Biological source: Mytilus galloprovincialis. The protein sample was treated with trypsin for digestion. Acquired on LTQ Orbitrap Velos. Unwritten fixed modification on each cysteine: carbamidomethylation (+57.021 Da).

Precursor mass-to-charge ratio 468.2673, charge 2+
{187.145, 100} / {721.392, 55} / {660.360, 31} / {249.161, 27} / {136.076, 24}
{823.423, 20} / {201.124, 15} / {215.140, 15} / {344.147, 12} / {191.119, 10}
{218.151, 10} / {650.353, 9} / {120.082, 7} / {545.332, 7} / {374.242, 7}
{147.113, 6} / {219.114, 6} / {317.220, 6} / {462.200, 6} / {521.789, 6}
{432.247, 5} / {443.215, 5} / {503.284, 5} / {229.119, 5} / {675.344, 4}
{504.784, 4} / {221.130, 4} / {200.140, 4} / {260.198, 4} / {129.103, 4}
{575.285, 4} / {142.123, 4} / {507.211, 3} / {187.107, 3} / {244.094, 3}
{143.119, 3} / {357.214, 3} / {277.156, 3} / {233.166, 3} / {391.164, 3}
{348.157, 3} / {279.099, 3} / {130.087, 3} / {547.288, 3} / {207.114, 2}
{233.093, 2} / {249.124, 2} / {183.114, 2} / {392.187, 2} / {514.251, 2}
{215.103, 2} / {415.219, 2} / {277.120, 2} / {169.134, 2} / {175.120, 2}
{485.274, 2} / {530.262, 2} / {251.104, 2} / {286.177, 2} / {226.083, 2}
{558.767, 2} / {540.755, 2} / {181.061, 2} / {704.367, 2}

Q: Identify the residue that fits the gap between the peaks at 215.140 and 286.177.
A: Delta = 71.037; match: alanine (A) (residue mass 71.037).

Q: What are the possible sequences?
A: TIAFENLK, 99%

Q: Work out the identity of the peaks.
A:
  147.113 y1
  260.198 y2
  374.242 y3
  503.284 y4
  650.353 y5
  721.392 y6
  215.140 b2
  286.177 b3
  129.103 y1-18
  130.087 y1-17
  357.214 y3-17
  485.274 y4-18
  704.367 y6-17
  187.145 a2
  191.119 int AF-28
  219.114 int AF
  226.083 int EN-18
  244.094 int EN
  249.124 int FE-28
  277.120 int FE
  348.157 int AFE
  391.164 int FEN
  462.200 int AFEN
  120.082 immonium F

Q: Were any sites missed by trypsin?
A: None present.

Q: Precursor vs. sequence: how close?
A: The expected m/z is 468.2635, making the error +8.2 ppm.

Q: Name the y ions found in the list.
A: y1, y2, y3, y4, y5 and y6.